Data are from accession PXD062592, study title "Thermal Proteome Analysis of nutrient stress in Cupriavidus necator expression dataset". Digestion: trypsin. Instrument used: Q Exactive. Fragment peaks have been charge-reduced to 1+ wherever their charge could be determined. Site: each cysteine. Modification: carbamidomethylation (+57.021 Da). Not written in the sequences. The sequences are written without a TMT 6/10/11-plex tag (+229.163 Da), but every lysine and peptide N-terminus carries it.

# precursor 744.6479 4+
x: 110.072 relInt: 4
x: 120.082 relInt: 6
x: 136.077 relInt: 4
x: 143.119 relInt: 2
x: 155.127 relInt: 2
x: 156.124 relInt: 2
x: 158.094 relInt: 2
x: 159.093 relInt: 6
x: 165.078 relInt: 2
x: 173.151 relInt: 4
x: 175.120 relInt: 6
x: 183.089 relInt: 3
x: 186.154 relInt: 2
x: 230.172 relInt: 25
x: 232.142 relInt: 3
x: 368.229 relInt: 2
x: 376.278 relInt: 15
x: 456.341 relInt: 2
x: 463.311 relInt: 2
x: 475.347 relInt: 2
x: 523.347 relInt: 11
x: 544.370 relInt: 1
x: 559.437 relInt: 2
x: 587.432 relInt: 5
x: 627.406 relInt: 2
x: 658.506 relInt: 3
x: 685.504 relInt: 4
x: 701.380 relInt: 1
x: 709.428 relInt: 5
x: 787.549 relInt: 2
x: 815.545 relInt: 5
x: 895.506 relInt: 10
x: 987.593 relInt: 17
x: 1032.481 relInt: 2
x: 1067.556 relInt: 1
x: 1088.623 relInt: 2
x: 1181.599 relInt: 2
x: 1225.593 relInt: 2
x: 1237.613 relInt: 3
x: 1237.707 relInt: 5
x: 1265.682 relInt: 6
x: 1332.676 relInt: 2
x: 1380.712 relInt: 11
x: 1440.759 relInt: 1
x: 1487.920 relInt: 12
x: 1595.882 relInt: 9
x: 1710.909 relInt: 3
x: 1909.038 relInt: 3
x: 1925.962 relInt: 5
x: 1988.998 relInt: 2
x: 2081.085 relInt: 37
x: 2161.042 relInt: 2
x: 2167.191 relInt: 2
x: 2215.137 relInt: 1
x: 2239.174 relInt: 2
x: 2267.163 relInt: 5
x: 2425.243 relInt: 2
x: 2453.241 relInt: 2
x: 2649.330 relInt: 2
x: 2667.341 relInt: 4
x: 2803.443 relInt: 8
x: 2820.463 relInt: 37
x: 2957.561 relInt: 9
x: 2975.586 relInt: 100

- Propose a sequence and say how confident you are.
  KVEGDYDDGKNGDWWFK - 0.99

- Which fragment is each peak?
  precursor = 2975.59, b13 = 2081.09, whole tag = 230.17, b5 = 987.59, y1 = 376.28, y2 = 523.35, b8 = 1380.71, y4 = 895.51, y9 = 1595.88, immonium W = 159.09, b7 = 1265.68, immonium F = 120.08, b3 = 815.55, y3 = 709.43, b14 = 2267.16, b1 = 587.43, immonium Y = 136.08, y10 = 1710.91, b11 = 1909.04, a2 = 658.51, y14 = 2161.04, a1 = 559.44, y12 = 1989.00, a14 = 2239.17, b15 = 2453.24, a15 = 2425.24, y7 = 1181.60, a3 = 787.55, y6 = 1067.56

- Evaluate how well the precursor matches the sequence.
  The theoretical value, m/z 744.6482, yields a relative error of -0.4 ppm.